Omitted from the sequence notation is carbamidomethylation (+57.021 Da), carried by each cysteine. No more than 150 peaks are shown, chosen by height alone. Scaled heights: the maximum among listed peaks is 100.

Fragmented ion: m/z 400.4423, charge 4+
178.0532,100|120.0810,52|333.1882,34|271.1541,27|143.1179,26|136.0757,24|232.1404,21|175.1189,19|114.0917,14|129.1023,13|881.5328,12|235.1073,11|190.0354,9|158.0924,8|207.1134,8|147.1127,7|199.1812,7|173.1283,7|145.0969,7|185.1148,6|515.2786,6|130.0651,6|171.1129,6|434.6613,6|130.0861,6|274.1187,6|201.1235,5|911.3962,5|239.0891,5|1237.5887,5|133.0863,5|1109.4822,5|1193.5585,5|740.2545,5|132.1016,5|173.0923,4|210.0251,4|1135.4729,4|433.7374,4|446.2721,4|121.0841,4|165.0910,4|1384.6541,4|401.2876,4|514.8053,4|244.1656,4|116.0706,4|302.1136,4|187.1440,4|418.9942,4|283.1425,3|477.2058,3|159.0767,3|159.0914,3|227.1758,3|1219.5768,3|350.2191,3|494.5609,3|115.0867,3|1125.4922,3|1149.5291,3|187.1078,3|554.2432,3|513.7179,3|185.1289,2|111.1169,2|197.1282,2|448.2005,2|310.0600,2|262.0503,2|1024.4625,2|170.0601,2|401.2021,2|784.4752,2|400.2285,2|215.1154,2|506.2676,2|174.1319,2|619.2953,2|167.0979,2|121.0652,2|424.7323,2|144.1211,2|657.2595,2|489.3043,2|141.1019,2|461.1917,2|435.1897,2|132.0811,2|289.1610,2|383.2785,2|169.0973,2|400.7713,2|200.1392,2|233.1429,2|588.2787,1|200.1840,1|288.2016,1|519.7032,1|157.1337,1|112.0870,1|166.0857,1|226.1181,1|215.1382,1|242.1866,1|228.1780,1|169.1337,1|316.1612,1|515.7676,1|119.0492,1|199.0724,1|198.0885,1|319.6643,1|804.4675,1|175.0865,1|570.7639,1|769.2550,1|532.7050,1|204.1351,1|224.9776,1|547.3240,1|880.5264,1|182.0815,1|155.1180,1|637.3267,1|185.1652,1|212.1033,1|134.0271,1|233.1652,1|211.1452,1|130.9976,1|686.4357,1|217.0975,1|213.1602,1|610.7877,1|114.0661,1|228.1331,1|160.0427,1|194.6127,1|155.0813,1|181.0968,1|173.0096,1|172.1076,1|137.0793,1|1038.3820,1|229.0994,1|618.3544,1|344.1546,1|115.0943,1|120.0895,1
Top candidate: VDFPQDQLATLTGR plus a calcium ion in place of two protons (+37.947 Da), site not determined, fairly confident, 90%
What each peak is: [(112.0870, "imm(R-NH3)"), (120.0810, "imm(F)"), (121.0841, "imm(F) M+1"), (158.0924, "y1-NH3"), (167.0979, "y3 2+"), (175.1189, "y1"), (187.1078, "a2"), (215.1154, "y2-NH3"), (232.1404, "y2"), (233.1429, "y2 M+1"), (316.1612, "y3-NH3"), (333.1882, "y3"), (446.2721, "y4"), (547.3240, "y5"), (570.7639, "y10 2+"), (610.7877, "y11-NH3 2+"), (618.3544, "y6"), (619.2953, "y11 2+"), (740.2545, "b6"), (1135.4729, "b10-H2O"), (1219.5768, "y11-H2O"), (1237.5887, "y11"), (1384.6541, "y12")]

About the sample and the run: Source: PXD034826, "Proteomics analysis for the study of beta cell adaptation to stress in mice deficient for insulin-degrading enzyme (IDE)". Sample from Mus musculus. The sample: strain: NOD; material: pancreatic islets. The proteins had been digested by trypsin. Instrument for these spectra: timsTOF. These are deconvoluted peaks, so an ion of higher charge, the precursor included, can appear at its 1+ m/z.